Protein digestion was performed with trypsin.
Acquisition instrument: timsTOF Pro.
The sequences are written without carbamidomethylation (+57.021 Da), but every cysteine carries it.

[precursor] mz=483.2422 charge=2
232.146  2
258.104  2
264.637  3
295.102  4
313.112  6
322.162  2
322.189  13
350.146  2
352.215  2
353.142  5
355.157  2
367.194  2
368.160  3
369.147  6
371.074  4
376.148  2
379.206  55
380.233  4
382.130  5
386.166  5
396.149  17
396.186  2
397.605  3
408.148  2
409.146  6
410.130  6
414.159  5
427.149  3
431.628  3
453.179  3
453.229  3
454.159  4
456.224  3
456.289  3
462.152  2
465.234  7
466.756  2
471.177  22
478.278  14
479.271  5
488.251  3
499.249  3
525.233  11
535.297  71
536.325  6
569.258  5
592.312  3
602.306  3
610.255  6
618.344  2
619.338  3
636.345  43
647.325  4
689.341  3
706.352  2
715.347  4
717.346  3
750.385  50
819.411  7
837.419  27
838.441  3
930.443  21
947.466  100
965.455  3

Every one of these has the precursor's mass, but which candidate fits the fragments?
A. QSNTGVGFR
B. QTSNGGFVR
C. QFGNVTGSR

Candidate A, QSNTGVGFR. Matched b and y ion counts: 7 for A, 3 for B and 2 for C.

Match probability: 0.99
Interpreted peaks: b3-NH3 (313.11), y2 (322.19), y3 (379.21), b4-NH3 (414.16), b5-NH3 (471.18), y4 (478.28), y5 (535.30), b6-H2O (569.26), y6-H2O (618.34), y6 (636.35), y7 (750.39), y8-H2O (819.41), y8 (837.42)